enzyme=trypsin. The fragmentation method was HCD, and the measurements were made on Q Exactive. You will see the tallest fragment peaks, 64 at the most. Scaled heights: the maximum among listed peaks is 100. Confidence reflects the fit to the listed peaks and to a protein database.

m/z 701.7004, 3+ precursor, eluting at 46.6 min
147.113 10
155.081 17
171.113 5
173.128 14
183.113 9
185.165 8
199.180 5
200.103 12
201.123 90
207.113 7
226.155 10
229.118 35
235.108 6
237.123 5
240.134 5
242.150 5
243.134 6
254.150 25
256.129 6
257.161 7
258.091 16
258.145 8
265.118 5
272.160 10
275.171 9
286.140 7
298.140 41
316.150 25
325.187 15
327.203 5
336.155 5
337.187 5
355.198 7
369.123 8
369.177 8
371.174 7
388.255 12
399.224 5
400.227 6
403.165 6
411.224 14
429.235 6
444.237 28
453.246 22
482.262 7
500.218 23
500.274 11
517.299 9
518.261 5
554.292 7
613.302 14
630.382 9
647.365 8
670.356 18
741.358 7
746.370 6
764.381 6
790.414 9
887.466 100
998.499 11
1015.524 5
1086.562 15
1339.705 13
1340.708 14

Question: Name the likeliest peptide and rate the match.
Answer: DLSLAYTPGVAQPC[Carbamidomethyl]IEIQK 0.99

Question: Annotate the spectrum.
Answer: 147.113 y_1, 155.081 internal PG, 171.113 internal VA, 200.103 internal AQ, 201.123 a_2, 207.113 internal AY-CO, 229.118 b_2, 235.108 internal AY, 237.123 internal YT-CO, 242.150 internal IQ, 243.134 internal IE, 254.150 internal PGV, 256.129 internal TPG, 257.161 y_2-H2O, 258.091 internal PC[Carbamidomethyl], 258.145 y_2-NH3, 265.118 internal YT, 272.160 internal SLA, 275.171 y_2, 298.140 b_3-H2O, 316.150 b_3, 325.187 internal PGVA, 336.155 internal AYT, 355.198 internal TPGV, 371.174 internal PC[Carbamidomethyl]I, 388.255 y_3, 403.165 internal C[Carbamidomethyl]IE, 411.224 b_4-H2O, 429.235 b_4, 444.237 y_7 2+, 453.246 internal PGVAQ, 482.262 b_5-H2O, 500.218 internal PC[Carbamidomethyl]IE, 500.274 b_5, 517.299 y_4, 613.302 internal PC[Carbamidomethyl]IEI, 630.382 y_5, 670.356 y_12 2+, 741.358 internal PC[Carbamidomethyl]IEIQ, 746.370 b_7-H2O, 764.381 b_7, 790.414 y_6, 887.466 y_7, 998.499 y_8-NH3, 1015.524 y_8, 1086.562 y_9, 1339.705 y_12, 1340.708 y_12 iso1

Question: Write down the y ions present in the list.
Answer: y1, y2, y3, y4, y5, y6, y7, y8, y9 and y12.